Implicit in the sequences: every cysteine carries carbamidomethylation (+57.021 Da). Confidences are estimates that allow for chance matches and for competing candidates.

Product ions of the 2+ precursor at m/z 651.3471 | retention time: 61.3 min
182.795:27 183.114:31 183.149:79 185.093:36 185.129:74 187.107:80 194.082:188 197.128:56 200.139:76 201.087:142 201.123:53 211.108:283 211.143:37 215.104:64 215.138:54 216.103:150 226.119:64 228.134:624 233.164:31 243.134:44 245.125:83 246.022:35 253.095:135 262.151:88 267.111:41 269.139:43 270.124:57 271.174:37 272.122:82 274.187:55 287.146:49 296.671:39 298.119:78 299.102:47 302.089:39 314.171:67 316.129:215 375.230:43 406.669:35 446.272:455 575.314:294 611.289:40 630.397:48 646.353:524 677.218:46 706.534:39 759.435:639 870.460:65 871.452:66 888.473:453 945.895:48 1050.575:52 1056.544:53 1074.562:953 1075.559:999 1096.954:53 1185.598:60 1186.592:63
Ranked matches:
1. VQWELAEALSR (confident, 99%)
Mods: none
Elemental formula: C58H92N16O18
Error: +1.6 ppm
Intensity explained: 79%
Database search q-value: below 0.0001
Source protein: Dynein heavy chain (LMXM_28_2880, E9B0B0)
Position in protein: 3516-3526
Observed mass: 1300.680 Da
Order taken from the database: V1-Q2, S10-R11
Annotation:
- 183.11: LS-H2O internal
- 185.13: LA internal
- 200.14: a2
- 201.09: AE internal
- 201.12: LS internal
- 211.11: b2-NH3
- 215.14: EL-CO internal
- 228.13: b2
- 243.13: EL internal
- 245.13: y2-NH3
- 262.15: y2
- 272.12: AEA internal
- 298.12: WE-H2O internal
- 314.17: ELA internal
- 316.13: WE internal
- 375.23: y3
- 446.27: y4
- 575.31: y5
- 646.35: y6
- 759.44: y7
- 870.46: y8-H2O
- 871.45: y8-NH3
- 888.47: y8
- 1056.54: y9-H2O
- 1074.56: y9
- 1075.56: y9 iso1
- 1185.60: y10-NH3
- 1186.59: y10-NH3 iso1

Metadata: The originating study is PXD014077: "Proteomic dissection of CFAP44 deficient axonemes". Sampled organism(s): Leishmania mexicana MHOM/GT/2001/U1103. Sample conditions: strain: MHOM/GT/2001/U1103 Cas9 T7; material: flagellar skeletons (axonemes) of promastigotes; genotype: parental (Cas9 T7); extract: detergent- and salt-insoluble flagellar skeleton fraction. Enzyme used for proteolysis: trypsin. Mass spectrometer: Q Exactive. Fragmentation method: HCD.